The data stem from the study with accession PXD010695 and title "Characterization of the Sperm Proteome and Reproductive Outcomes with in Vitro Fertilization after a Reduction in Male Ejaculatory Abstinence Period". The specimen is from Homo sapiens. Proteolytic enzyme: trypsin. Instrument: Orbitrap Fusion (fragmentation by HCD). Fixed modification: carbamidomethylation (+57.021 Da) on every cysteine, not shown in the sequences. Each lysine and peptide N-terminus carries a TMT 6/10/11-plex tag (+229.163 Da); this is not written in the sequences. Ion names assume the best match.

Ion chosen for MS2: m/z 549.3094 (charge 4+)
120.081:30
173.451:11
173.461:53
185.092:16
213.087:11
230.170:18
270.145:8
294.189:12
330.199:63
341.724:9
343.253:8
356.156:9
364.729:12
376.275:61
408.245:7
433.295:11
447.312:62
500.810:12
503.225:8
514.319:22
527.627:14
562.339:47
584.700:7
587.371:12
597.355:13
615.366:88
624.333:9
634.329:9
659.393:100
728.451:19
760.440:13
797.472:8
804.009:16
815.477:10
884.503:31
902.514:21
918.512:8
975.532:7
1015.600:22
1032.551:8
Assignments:
m/z 376.275: y1
m/z 447.312: y2
m/z 562.339: y3
m/z 659.393: y4
m/z 330.199: y4 2+
m/z 760.440: y5
m/z 918.512: y7
m/z 975.532: y8
m/z 1032.551: y9
m/z 343.253: b1
m/z 514.319: b3
m/z 615.366: b4
m/z 728.451: b5
m/z 815.477: b6
m/z 902.514: b7
m/z 1015.600: b8
m/z 597.355: b4-H2O
m/z 797.472: b6-H2O
m/z 884.503: b7-H2O
m/z 587.371: a4
m/z 185.092: internal PD-CO
m/z 213.087: internal PD
m/z 120.081: immonium F
m/z 230.170: whole tag
Possible sequences:
  LGNTISSLFGGGTTPDAK - 0.99
Mods: only the fixed ones | Mass error: +1.7 ppm | Source protein: Hypoxia up-regulated protein 1 (HYOU1, Q9Y4L1) | Species: Homo sapiens | Precursor neutral mass: 2193.208 Da | Residues whose order the peaks leave open: G2-N3, G12-T13